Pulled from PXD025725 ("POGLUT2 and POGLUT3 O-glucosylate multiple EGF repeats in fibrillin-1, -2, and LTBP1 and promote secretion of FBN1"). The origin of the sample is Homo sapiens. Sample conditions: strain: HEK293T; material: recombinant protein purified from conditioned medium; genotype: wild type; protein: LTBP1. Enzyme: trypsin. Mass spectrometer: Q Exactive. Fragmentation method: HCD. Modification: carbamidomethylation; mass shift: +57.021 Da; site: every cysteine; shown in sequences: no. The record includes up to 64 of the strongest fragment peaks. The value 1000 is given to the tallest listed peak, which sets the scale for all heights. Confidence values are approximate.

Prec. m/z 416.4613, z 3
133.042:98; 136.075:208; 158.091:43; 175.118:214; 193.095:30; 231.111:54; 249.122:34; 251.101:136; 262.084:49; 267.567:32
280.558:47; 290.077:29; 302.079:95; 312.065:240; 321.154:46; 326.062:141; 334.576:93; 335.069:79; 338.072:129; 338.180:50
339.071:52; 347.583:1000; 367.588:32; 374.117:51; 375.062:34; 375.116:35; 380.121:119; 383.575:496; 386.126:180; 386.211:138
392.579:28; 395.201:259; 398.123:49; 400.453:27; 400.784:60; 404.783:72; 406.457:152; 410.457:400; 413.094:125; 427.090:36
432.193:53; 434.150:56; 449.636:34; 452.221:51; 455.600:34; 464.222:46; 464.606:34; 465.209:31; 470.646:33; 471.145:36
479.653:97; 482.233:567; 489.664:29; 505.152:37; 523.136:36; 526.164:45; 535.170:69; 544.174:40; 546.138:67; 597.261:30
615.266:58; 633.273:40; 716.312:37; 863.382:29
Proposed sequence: CEYCDSGYR + a calcium ion in place of two protons (+37.947 Da) (site open), 90%
Protein: Latent-transforming growth factor beta-binding protein 1 (LTBP1, Q14766)
Peak labels: 175.12: y1 | 338.18: y2 | 395.20: y3 | 482.23: y4 | 398.12: y6++ | 479.65: y7++ | 544.17: y8++ | 290.08: b2 | 158.09: y1-NH3 | 321.15: y2-NH3 | 464.22: y4-H2O | 465.21: y4-NH3 | 470.65: y7-H2O++ | 535.17: y8-H2O++ | 133.04: a1 | 262.08: a2 | 410.46: parent-H2O+++ | 136.08: immonium Y | 471.15: y7-H2O++ iso1